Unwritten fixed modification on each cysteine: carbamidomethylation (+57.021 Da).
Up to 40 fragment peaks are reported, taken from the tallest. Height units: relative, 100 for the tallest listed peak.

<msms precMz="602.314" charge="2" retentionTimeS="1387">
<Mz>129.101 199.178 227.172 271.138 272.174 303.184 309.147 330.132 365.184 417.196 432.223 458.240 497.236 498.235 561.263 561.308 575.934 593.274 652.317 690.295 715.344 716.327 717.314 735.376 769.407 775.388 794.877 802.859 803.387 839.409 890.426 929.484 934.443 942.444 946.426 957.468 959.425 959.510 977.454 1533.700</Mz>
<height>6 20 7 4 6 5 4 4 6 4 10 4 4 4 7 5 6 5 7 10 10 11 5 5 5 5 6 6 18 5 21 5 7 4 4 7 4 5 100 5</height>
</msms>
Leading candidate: LISSLEEEQR
Certainty: 0.99
PTMs: none
Molecular formula: C50H86N14O20
Theoretical neutral mass: 1202.6143 Da
Share of listed intensity explained: 57%
Backbone bonds with an ion: 7 of 9
Measured neutral mass: 1202.613 Da
Order taken from the database: Q9-R10
Identified fragments: a2 at 199.178, b2 at 227.172, y2 at 303.184, internal SSLE at 417.196, y3 at 432.223, y4 at 561.263, y5 at 690.295, y6 at 803.387, y7 at 890.426, y8-H2O at 959.425, y8 at 977.454

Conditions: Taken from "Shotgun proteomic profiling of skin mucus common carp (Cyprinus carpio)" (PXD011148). The sample under study is from Cyprinus carpio. Mucus solubilized in urea/thiourea/CHAPS lysis buffer, sonicated; 1D SDS-PAGE, silver staining, in-gel trypsin digestion; nano-LC on a 25 cm PepMap C18 column, TripleTOF 5600+ with IDA library runs and SWATH quantification. The sample: material: skin mucus; treatment: Ichthyophthirius multifiliis exposure by cohabitation; time: 1 day post-exposure; group: exposed 1 day. Digestion: trypsin. The mass spectrometer was TripleTOF 5600.